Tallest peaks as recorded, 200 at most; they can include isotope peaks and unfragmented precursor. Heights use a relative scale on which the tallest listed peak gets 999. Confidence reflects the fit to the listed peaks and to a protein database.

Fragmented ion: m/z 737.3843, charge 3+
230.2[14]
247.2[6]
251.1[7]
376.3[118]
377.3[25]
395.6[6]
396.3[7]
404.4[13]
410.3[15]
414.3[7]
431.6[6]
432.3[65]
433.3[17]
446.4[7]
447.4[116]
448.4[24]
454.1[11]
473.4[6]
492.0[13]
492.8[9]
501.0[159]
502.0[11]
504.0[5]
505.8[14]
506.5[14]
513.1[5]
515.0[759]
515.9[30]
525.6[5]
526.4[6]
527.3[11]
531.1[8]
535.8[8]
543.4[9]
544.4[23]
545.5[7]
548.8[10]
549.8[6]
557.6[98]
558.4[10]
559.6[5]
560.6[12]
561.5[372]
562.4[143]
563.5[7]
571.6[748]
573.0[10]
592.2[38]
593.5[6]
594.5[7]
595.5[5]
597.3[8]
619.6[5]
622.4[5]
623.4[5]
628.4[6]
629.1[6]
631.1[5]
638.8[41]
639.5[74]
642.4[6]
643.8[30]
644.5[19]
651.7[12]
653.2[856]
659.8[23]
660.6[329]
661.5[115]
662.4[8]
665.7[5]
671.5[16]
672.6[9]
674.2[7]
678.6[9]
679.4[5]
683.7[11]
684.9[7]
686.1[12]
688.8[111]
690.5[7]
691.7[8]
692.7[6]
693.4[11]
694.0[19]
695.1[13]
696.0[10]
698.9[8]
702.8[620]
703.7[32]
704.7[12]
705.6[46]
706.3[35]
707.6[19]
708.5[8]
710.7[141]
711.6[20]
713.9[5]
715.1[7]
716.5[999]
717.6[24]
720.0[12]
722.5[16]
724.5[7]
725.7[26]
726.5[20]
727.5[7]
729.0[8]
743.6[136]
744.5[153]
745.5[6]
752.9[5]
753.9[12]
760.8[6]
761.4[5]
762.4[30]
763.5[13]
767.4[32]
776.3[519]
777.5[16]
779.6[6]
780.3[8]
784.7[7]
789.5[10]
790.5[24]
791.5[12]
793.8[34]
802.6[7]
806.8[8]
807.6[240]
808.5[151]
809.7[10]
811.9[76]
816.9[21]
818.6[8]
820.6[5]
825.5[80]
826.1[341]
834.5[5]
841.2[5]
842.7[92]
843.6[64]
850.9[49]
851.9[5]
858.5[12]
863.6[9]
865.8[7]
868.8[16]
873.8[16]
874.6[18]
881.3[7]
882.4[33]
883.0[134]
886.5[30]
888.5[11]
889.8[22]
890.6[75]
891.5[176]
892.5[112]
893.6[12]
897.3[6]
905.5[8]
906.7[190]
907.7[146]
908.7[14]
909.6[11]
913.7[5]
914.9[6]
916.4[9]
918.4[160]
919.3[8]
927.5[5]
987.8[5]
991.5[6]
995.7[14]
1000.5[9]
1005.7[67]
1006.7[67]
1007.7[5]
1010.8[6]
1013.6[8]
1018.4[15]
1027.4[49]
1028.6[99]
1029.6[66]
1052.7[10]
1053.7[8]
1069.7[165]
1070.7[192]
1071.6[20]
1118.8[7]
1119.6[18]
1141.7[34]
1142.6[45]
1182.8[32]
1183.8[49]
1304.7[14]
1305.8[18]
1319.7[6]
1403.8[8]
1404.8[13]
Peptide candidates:
  (tmt)-SDC(cam)LGEHLYVM(ox)VNAK(tmt) - very high
Calculated mass: 2209.1277 Da; Backbone bonds with an ion: 11 of 14; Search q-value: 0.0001; Source protein: Methylosome subunit pICln (CLNS1A, P54105); Location: 71-85; Observed mass: 2209.131 Da
Fragment ions:
376.3: y1
377.3: y1 iso1
432.3: b2
433.3: b2 iso1
447.4: y2
448.4: y2 iso1
515.0: b7^2
544.4: y3-NH3
545.5: y3-NH3 iso1
561.5: y3
562.4: y3 iso1
571.6: b8^2
653.2: b9^2
660.6: y4 or y9^2
702.8: b10^2
744.5: b5-H2O or y11-H2O^2
762.4: b5
763.5: b5 iso1
776.3: b11^2
790.5: y5-NH3
791.5: y5-NH3 iso1
807.6: y5
808.5: y5 iso1
825.5: b12^2
891.5: b6
892.5: b6 iso1
906.7: y6
918.4: b14^2
1028.6: b7
1029.6: b7 iso1
1069.7: y7
1141.7: b8
1182.8: y8

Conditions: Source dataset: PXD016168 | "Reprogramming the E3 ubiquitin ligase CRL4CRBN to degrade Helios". Origin (species): Homo sapiens. Recorded for this sample: run type: fraction series; strain: Jurkat; material: cells; health: T-cell acute lymphoblastic leukemia cell line; time: 4 hours; tmt channels: vehicle (DMSO) x3, ALV1 1 µM, ALV2 1 µM; fraction: 19. Proteolytic enzyme: trypsin. Precursors were fragmented using CID; instrument: Orbitrap Fusion Lumos. MS2 resolution: low (0.5 m/z tolerance).